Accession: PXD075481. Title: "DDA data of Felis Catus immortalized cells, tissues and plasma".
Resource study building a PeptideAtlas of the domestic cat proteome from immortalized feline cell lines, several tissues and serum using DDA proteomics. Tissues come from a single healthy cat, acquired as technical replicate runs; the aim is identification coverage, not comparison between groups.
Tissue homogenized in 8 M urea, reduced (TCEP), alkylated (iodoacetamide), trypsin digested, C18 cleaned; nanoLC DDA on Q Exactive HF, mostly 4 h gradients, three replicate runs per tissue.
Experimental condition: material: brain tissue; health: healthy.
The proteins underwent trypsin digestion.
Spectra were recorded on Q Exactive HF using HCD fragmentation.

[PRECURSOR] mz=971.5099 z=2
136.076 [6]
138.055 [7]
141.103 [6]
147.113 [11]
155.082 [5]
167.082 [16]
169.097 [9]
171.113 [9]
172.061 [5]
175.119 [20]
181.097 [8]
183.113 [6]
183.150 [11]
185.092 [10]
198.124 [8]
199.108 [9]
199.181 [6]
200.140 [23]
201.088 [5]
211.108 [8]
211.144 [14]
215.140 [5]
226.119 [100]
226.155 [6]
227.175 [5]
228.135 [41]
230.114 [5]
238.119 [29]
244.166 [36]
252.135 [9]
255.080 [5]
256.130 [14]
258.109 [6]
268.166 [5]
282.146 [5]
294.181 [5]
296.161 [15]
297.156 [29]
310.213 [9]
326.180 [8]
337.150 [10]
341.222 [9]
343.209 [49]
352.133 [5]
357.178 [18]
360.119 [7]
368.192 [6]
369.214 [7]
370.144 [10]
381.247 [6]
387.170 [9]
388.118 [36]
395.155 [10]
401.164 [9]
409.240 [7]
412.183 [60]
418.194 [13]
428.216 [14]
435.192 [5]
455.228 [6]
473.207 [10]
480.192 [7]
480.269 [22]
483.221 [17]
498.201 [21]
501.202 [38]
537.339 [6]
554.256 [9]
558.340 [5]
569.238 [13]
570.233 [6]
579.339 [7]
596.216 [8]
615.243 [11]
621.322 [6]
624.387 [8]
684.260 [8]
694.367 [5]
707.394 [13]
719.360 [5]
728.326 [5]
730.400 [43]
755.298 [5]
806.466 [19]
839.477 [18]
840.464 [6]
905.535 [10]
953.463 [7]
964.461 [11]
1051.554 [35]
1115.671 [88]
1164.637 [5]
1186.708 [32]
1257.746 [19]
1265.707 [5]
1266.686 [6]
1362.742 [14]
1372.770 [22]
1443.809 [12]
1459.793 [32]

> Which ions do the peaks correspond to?
y1 +R	175.119
y3 +PA	343.209
y4 +H	480.269
y5 +V	579.339
y6 +Q	707.394
y7 +V	806.466
y8 +V	905.535
y10 +PL	1115.671
y10²⁺	558.340
y11 +A	1186.708
y12 +A	1257.746
y13 +D	1372.770
y14 +A	1443.809
y3-NH3	326.180
internal-ADA	258.109
internal-PQA	297.156
internal-PLV	310.213
internal-APLV	381.247
internal-PQAD	412.183
internal-PQADA	483.221
internal-PLVVQ	537.339
internal-PQADAA	554.256

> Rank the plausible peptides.
  C[Carbamidomethyl]LPQADAAPLVVQVHPAR, probability 0.99

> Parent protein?
Heparan sulfate proteoglycan 2 (HSPG2, A0ABI8AJX6), residues 1685 to 1702.